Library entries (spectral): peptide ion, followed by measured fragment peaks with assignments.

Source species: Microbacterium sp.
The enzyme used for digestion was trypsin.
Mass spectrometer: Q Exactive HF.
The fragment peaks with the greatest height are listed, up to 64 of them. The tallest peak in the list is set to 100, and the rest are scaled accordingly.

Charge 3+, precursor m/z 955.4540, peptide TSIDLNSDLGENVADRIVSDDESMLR
picco 201.123: 35 <internal SI>
picco 219.149: 5
picco 229.118: 49 <internal ID>
picco 247.144: 13
picco 257.151: 9
picco 258.108: 6
picco 284.161: 61 <b3-H2O+>
picco 298.141: 4 <internal SID-H2O>
picco 300.154: 4 <internal LGE>
picco 302.171: 13 <b3+>
picco 316.150: 30 <internal SID>
picco 330.165: 6
picco 342.200: 4 <internal IDL>
picco 343.161: 10 <internal DLN>
picco 355.163: 5
picco 359.158: 5
picco 371.191: 10
picco 381.175: 22
picco 399.186: 50 <b4-H2O+>
picco 405.177: 6
picco 411.222: 4
picco 417.198: 100 <b4+>
picco 430.192: 5 <internal DLNS>
picco 433.209: 11
picco 476.260: 5
picco 477.249: 4
picco 484.274: 5
picco 485.260: 9
picco 494.263: 5
picco 502.284: 18 <a5+>
picco 504.247: 13
picco 506.281: 19 <y4+>
picco 512.271: 20 <b5-H2O+>
picco 530.284: 17 <b5+>
picco 547.298: 5
picco 618.331: 5
picco 635.317: 51 <y5+>
picco 660.832: 6 <y11++>
picco 701.373: 18
picco 750.348: 43 <y6+>
picco 777.407: 4
picco 848.448: 10
picco 865.366: 5 <y7+>
picco 937.486: 10
picco 952.398: 23 <y8+>
picco 953.447: 27 <y17++>
picco 1009.992: 16 <y18++>
picco 1051.476: 18 <y9+>
picco 1067.504: 19 <y19++>
picco 1111.017: 21 <y20++>
picco 1159.542: 6 <y21-NH3++>
picco 1160.029: 11
picco 1168.049: 29 <y21++>
picco 1224.582: 9 <y22++>
picco 1225.082: 17 <y22++ iso1>
picco 1271.606: 5
picco 1273.589: 12 <y23-NH3++>
picco 1274.115: 4
picco 1282.116: 21 <y23++>
picco 1282.597: 33
picco 1320.649: 10 <y11+>
picco 1384.678: 6
picco 1586.742: 5
picco 1813.869: 5 <b17+>
Match confidence: 0.99

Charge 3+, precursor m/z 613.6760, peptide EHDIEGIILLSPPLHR
picco 129.102: 25
picco 130.066: 32
picco 136.076: 20
picco 175.119: 71 <y1+>
picco 185.130: 19
picco 199.181: 23
picco 213.222: 24
picco 230.076: 19
picco 278.115: 21
picco 373.220: 84
picco 522.315: 26 <y4+>
picco 619.368: 82 <y5+>
picco 633.369: 20
picco 663.283: 21 <b6-H2O+>
picco 681.291: 20 <b6+>
picco 706.399: 100 <y6+>
picco 720.401: 25
picco 748.358: 20
picco 794.363: 68 <b7+>
picco 819.482: 64 <y7+>
picco 907.446: 27 <b8+>
picco 908.439: 29
picco 910.494: 19
Match confidence: 0.99